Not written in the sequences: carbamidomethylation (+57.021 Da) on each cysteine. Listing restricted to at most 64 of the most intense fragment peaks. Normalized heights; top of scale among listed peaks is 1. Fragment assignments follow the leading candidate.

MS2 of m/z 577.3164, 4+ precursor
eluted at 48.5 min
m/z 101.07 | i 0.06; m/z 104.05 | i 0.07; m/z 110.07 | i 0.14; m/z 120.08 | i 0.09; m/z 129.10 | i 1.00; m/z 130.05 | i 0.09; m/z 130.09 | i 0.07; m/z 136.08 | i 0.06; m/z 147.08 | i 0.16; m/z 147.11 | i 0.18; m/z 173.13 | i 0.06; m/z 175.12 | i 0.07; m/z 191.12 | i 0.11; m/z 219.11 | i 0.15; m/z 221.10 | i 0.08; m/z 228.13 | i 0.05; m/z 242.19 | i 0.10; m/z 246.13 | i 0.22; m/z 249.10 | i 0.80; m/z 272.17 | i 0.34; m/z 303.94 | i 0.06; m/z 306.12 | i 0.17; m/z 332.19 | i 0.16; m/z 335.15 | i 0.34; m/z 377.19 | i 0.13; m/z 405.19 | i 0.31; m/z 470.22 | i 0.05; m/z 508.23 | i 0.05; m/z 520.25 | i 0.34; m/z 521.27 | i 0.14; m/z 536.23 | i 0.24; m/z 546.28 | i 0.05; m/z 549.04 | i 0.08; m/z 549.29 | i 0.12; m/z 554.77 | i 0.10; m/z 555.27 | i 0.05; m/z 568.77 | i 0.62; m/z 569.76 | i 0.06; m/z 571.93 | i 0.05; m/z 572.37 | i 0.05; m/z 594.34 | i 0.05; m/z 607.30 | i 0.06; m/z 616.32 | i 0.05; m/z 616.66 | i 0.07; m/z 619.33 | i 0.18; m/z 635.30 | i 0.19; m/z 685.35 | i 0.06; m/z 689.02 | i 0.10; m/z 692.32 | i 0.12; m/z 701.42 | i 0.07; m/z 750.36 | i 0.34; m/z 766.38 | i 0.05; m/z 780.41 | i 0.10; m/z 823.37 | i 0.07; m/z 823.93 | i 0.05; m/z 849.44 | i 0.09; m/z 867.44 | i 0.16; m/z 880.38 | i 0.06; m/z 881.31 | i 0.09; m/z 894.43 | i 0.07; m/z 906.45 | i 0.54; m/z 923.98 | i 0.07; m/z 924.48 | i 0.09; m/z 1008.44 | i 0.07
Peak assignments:
147.08  y1
332.19  y3
549.29  y10²⁺
780.41  y14²⁺
867.44  y16²⁺
923.98  y17²⁺
616.32  y17³⁺
689.02  y19³⁺
549.04  y20⁴⁺
242.19  b2
130.05  y1-NH3
101.07  immonium Q
110.07  immonium H
120.08  immonium F
616.66  y17³⁺ iso1
924.48  y17²⁺ iso1
Putative IDs:
* IKAFLSSPEHVNRPINGNGKQ (prob. 0.90)
PTMs: none
Elemental formula: C101H164N32O30
Mass error: +3.2 ppm
Intensity explained: 17%
Bonds covered: 8 of 20
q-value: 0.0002
Precursor neutral mass: 2305.236 Da

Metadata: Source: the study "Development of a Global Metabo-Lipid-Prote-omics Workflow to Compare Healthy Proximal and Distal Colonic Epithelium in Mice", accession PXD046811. Origin (species): Mus musculus. MTBE/MeOH/NH4Cl extraction; protein pellet lysed in urea, reduced, alkylated, trypsin digested, C18 desalted; nanoLC Q Exactive HF-X, DDA, positive mode. Experimental condition: genotype: wild type; health: healthy. Proteins were digested with trypsin. Instrument: Q Exactive HF-X (fragmentation by HCD).